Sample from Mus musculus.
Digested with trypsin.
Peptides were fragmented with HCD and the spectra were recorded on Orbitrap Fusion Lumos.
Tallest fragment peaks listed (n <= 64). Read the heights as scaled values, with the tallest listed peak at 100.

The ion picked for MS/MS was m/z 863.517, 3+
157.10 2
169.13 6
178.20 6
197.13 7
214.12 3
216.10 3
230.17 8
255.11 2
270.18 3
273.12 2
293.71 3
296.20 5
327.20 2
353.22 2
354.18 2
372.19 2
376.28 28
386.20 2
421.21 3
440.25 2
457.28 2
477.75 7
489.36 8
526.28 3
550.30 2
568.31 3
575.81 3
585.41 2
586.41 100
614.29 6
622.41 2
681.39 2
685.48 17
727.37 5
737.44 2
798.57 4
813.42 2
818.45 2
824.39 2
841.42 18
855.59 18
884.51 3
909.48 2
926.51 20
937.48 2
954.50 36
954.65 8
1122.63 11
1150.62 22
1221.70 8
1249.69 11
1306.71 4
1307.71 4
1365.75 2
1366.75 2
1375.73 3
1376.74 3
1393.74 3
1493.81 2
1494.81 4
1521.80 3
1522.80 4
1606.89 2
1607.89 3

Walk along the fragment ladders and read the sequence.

A precursor at m/z 863.517 with charge 3+ means a neutral mass of 2587.529 Da.

y fragments, read from the C-terminus, starting with one water and one proton (19.018):
y1 376.28: +357.26 = K(+229.16)
y2 489.36: +113.08 = L/I
y3 586.41: +97.05 = P
y4 685.48: +99.07 = V
y5 798.57: +113.09 = L/I
y6 855.59: +57.02 = G
y7 954.65: +99.06 = V
MH+ exceeds the last y ion by 1633.89, corresponding to a stretch of undetermined residues

With a proton (1.007) as the starting point, the b ladder from the N-terminus reads:
b? 614.29: +613.28 = a stretch of undetermined residues
b? 727.37: +113.08 = L/I
b? 841.42: +114.05 = N
b? 954.50: +113.08 = L/I
b? 1150.62: +196.12 = perhaps P + V (order unknown)
b? 1249.69: +99.07 = V
b? 1306.71: +57.02 = G
b? 1393.74: +87.03 = S
b? 1521.80: +128.06 = Q

From b 1521.80, y 954.65 and the neutral mass: 113.09 = L/I

Together the steps give <gap 613.28>LNL<gap 196.12>VGSQLVGLVPLK[TMT6plex], with each open stretch written as its mass. I and L are not distinguished.

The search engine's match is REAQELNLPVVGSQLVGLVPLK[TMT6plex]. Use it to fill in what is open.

- REAQE: calculated 613.282, observed 613.28
- PV: calculated 196.121, observed 196.12
Total: 2587.526 Da calculated, 2587.529 Da from the precursor.

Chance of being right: 0.99
Fragment assignments:
157.10: int. VG
169.13: int. PV-28
197.13: int. PV
216.10: int. SQ
230.17: tag ion
255.11: int. GSQ-18
270.18: int. LVG
273.12: int. GSQ
293.71: y3^2+
296.20: int. PVV
353.22: int. PVVG
372.19: int. VGSQ
376.28: y1
386.20: int. GSQL
421.21: b7^2+
440.25: int. PVVGS
477.75: b8^2+
489.36: y2
526.28: b9^2+
568.31: int. PVVGSQ
575.81: b10^2+
586.41: y3
614.29: b5
685.48: y4
727.37: b6
798.57: y5
813.42: a7
824.39: b7-17
841.42: b7
855.59: y6
926.51: a8
937.48: b8-17
954.50: b8
954.65: y7
1122.63: a10
1150.62: b10
1221.70: a11
1249.69: b11
1306.71: b12
1307.71: b12 13C
1365.75: a13
1366.75: a13 13C
1375.73: b13-18
1376.74: b13-18 13C
1393.74: b13
1493.81: a14
1494.81: a14 13C
1521.80: b14
1522.80: b14 13C